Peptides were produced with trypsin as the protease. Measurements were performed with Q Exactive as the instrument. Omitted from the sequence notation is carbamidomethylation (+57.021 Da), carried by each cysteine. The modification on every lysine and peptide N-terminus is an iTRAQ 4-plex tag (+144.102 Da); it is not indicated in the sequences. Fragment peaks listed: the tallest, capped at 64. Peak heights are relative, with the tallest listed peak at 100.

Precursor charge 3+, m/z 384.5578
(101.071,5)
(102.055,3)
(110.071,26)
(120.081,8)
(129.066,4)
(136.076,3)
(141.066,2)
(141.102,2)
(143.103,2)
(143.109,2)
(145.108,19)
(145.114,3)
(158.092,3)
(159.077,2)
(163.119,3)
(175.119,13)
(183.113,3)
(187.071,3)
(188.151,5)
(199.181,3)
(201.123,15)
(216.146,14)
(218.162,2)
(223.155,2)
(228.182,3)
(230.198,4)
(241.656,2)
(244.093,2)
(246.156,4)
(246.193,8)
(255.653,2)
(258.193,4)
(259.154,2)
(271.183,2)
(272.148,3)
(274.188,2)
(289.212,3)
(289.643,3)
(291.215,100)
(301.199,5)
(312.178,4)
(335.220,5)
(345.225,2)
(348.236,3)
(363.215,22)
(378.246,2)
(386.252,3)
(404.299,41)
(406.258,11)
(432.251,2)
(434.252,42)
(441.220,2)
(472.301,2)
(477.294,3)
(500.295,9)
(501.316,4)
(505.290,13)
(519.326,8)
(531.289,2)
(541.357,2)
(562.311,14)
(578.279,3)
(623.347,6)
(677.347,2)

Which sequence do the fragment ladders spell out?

The precursor is at m/z 384.5578, its charge is 3+, and its neutral mass is 1150.652 Da.

y ladder as read from the C-terminus, with water plus a proton (19.018) as the base:
y1 291.215: +272.197 = K(+144.10)
y2 404.299: +113.084 = L/I
y3 519.326: +115.027 = D
MH+ exceeds the last y ion by 632.33, corresponding to unidentified residues

b series, N-terminal end first, starting from the mass of a proton (1.007):
b1 216.146: +215.139 = A with the terminal +144.10
b2 363.215: +147.069 = F
b3 434.252: +71.037 = A
b4 505.290: +71.038 = A
b5 562.311: +57.021 = G

The complement of y 519.326 lies 71.03 from b 562.311: A

The matched peptide reads AFAAGADIK and has a calculated mass of 1150.659 Da. Telling L from I takes more than these masses.

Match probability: 90%
Fragment matches:
291.215: y1 +K
404.299: y2 +I
519.326: y3 +D
216.146: b1 +A
363.215: b2 +F
434.252: b3 +A
505.290: b4 +A
562.311: b5 +G
274.188: y1-NH3
501.316: y3-H2O
188.151: a1
335.220: a2
406.258: a3
477.294: a4
101.071: AG-CO internal
129.066: AG internal
159.077: AD-CO internal
187.071: AD internal
244.093: GAD internal
120.081: Imm-F
145.108: cleaved tag